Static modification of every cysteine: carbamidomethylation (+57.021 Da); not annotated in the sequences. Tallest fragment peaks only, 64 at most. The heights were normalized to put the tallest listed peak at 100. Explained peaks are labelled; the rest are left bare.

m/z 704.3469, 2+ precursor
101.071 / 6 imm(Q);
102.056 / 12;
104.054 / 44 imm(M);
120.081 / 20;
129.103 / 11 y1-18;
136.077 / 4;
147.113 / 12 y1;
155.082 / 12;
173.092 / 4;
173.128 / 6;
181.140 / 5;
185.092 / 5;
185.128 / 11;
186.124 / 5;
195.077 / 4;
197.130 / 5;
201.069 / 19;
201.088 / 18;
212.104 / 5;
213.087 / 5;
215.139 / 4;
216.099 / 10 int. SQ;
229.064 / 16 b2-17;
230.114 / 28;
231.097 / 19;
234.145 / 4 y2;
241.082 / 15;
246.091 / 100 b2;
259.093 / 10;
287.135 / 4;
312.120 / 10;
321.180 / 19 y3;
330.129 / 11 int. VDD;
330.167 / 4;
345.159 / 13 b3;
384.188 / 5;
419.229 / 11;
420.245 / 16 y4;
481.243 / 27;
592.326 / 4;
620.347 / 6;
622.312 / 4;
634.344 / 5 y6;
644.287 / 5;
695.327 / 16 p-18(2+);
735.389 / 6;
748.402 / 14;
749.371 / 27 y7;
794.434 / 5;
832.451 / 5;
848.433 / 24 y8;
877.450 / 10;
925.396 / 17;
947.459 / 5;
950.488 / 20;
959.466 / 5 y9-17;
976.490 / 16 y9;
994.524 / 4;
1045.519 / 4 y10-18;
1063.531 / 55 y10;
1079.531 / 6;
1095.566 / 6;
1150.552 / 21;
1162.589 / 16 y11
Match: MNVSQVDDVVSSK
Confidence in the match: confident
Molecular formula: C57H98N16O23S | Mass error: +5.8 ppm | Protein match: Protein ELYS (AHCTF1, Q8WYP5) | Position in protein: 1726-1738 | Organism: Homo sapiens | Observed mass: 1406.679 Da

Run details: Sampled organism(s): Homo sapiens. Sample details: material: cultured cells; method: SILAC triplex (light, medium, heavy), Q Exactive HCD DDA; mixed cell types: embryonic stem cells, embryonic stem cell-derived MSC, bone marrow-derived MSC; extract: chromatin-bound protein fraction; fraction: 1. Fragmentation = HCD.